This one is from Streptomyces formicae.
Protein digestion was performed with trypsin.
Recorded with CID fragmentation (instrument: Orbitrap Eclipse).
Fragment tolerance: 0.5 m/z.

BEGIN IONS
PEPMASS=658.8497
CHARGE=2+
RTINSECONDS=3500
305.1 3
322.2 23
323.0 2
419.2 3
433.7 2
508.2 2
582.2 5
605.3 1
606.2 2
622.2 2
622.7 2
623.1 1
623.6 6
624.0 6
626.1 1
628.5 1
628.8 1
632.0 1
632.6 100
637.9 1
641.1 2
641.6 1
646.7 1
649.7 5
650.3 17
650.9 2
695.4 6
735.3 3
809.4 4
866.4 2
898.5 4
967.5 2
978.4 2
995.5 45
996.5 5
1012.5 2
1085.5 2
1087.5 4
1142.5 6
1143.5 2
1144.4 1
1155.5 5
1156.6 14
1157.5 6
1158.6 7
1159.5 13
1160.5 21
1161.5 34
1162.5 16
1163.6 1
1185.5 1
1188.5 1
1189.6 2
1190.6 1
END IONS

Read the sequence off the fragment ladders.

Precursor m/z 658.8497, charge 2+, neutral mass 1315.685 Da.

Start at 19.018 (water plus a proton) and follow the y series from the C-terminus:
y2 322.2: +303.2 = a gap, perhaps F + R, or M(+15.99) + R
y 735.3: +413.1 = an open gap
y 898.5: +163.2 = Y
Intact peptide (MH+) less the final y ion: 418.2 = N with the terminal +304.21

Take a proton (1.007) as the start and read the b series from the N-terminus:
b1 419.2: +418.2 = N with the terminal +304.21
b2 582.2: +163.0 = Y
b3 695.4: +113.2 = L/I
b4 809.4: +114.0 = N
b5 866.4: +57.0 = G
b6 995.5: +129.1 = E
b7 1142.5: +147.0 = F
Taking water and the last b ion from MH+ leaves 156.2 = R

With a calculated mass of 1315.685 Da, [TMTpro]-NYINGEFR is the matched peptide. The mass differences alone cannot distinguish L from I.

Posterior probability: 99%
Marked peaks:
305.1: y2-NH3
322.2: y2
419.2: b1
582.2: b2
649.7: parent-H2O++
695.4: b3
735.3: y6
809.4: b4
866.4: b5
898.5: y7
995.5: b6
996.5: b6 iso1
1142.5: b7
1143.5: b7 iso1